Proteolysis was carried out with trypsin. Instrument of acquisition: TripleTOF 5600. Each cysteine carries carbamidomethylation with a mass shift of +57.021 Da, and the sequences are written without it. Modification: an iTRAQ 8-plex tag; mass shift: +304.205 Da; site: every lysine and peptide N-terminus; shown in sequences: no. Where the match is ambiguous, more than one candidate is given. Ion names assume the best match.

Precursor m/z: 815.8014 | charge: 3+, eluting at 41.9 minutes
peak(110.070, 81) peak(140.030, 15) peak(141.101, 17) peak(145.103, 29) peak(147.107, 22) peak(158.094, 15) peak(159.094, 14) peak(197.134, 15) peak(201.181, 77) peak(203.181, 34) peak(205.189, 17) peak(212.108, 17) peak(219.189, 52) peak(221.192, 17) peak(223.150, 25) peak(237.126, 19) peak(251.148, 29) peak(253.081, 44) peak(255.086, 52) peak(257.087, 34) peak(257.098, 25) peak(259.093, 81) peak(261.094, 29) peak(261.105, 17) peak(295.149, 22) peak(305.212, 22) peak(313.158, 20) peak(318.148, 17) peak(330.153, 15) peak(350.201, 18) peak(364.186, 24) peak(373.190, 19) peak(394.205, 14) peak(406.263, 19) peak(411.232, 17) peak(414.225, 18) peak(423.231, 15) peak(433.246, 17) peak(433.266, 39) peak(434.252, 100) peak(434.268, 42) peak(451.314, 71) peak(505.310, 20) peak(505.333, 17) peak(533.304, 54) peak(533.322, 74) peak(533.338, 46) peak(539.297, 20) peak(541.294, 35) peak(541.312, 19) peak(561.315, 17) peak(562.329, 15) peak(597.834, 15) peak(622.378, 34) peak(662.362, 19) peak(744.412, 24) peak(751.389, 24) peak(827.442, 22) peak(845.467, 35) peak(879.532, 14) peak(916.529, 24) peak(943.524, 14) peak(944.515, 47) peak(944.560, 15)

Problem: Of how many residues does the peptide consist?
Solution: The peptide is 16 residues long.

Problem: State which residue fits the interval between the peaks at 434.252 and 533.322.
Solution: The residue mass of valine (V) is 99.068, which matches the gap of 99.070.

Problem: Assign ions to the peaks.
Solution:
b1	434.252
imm H	110.070
b2	533.322
y1	451.314
b6	944.515
b7²⁺	541.294
b5	845.467
a6	916.529
b4	744.412
intact tag	305.212
b5-H2O	827.442
a1	406.263
internal LMQ	373.190
a2	505.333
b8²⁺	597.834
y5	879.532

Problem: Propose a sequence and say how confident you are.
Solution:
  EVPNTVHLMQLDITVK (99%)